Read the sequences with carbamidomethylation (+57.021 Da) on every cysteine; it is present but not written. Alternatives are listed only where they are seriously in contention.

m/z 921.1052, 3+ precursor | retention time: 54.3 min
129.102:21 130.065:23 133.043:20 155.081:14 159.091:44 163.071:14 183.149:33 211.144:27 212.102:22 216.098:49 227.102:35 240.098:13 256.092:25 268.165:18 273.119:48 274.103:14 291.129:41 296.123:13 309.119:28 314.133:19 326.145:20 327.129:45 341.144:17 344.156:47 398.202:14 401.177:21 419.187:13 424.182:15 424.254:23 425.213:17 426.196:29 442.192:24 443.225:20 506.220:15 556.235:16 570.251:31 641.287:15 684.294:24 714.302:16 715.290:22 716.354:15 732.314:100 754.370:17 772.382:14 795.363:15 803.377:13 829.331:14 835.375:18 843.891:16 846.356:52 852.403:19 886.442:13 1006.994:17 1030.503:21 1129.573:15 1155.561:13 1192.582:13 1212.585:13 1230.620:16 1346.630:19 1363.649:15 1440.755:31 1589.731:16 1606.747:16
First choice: QSQVSELKYEGNWGPLVNPESQQGS
Posterior probability: 99%
Close rivals: -
Modifications: none | Formula: C119H181N33O43 | Monoisotopic mass: 2760.2991 Da | Precursor error: -1.9 ppm | Source protein: Glycinin G4 (GY4, P02858) | Species: Glycine max | Precursor neutral mass: 2760.294 Da | Cleavage: one end was not made by the enzyme | Order not shown by the fragments: Q1-S2, S5-L7, K8-E10, G11-N12, L16-V17, P19-E20, G24-S25
Annotated peaks:
ion	m/z
y7	732.31
y8	846.36
b2	216.10
y3-H2O	273.12
b3	344.16
b3-NH3	327.13
W immonium	159.09
y3	291.13
int(PE)	227.10
int(PL-CO)	183.15
int(PESQQ)	570.25
b4-NH3	426.20
int(PL)	211.14
int(PESQ)	442.19
int(PLVN)	424.25
int(NP)	212.10
y7-NH3	715.29
y4-H2O	401.18
b3-H2O	326.15
b4	443.23
b15++	852.40
int(PES)	314.13
b12-NH3	1346.63
int(GPL)	268.17
int(NPE)	341.14
b4-H2O	425.21
b7-H2O	754.37
b18-NH3++	1006.99
b14	1606.75
b14-NH3	1589.73
y7-H2O	714.30
b15-NH3++	843.89
b12	1363.65
b14-NH3++	795.36
y5	506.22
b6-H2O	641.29
int(GP)	155.08
y8-NH3	829.33
b7	772.38
y2	163.07
y3-NH3	274.10
y12	1212.59
y4	419.19
int(PES-H2O)	296.12
y11	1155.56
b10	1192.58

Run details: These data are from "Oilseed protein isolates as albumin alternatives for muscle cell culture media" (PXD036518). Recorded for this sample: organism: Glycine max; material: soybean protein isolate; extract: alkaline extraction, acid precipitation, soluble at pH 7.2, ultrafiltration 3 kDa. enzyme=trypsin. The mass spectrometer used was Orbitrap Exploris 480, with HCD as the fragmentation method.